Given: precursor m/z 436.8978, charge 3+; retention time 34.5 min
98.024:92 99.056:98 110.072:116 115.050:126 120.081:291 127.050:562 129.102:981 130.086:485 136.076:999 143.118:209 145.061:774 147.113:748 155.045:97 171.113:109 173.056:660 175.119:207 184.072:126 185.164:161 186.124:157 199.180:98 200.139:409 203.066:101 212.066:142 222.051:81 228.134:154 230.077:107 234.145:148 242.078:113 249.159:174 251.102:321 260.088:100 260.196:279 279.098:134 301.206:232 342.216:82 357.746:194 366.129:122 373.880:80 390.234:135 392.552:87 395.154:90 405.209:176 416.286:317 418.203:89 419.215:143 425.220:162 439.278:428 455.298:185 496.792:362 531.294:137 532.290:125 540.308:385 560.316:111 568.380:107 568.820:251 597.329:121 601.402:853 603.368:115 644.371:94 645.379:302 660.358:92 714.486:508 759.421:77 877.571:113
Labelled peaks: y(1) (147.113), y(2) (260.196), y(4) (416.286), y(6) (601.402), y(6)^2 (301.206), y(7) (714.486), y(7)^2 (357.746), y(8)^2 (439.278), y(9)^2 (496.792), y(10)^2 (540.308), y(11)^2 (568.820), y(12)^2 (597.329), b(2) (173.056), b(3) (230.077), y(1)-H2O (129.102), y(1)-NH3 (130.086), b(2)-H2O (155.045), b(3)-H2O (212.066), a(2) (145.061), int GG (115.050), int LG-CO (143.118), int LG (171.113), int GK (186.124), int SD (203.066), int GSD-H2O (242.078), int DY-CO (251.102), int GSD (260.088), int DY (279.098), int GKGV (342.216), int SDY (366.129), immonium Y (136.076)
Leading candidate: DGGSDYLGKGVLK, 99%
Modified residues: none | Elemental formula: C57H93N15O20 | Calculated monoisotopic mass: 1307.6721 Da | Precursor error: -0.4 ppm | Bond coverage: 10 of 12 | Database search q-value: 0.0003 | Order taken from the database: G8-K9, G10-V11

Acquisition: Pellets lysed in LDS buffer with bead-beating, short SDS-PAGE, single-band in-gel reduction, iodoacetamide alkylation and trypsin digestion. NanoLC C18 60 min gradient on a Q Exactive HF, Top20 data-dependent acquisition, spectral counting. The sample: organism: Frankia alni; strain: ACN14a. Proteins were proteolysed with trypsin. Spectrometer: Q Exactive HF.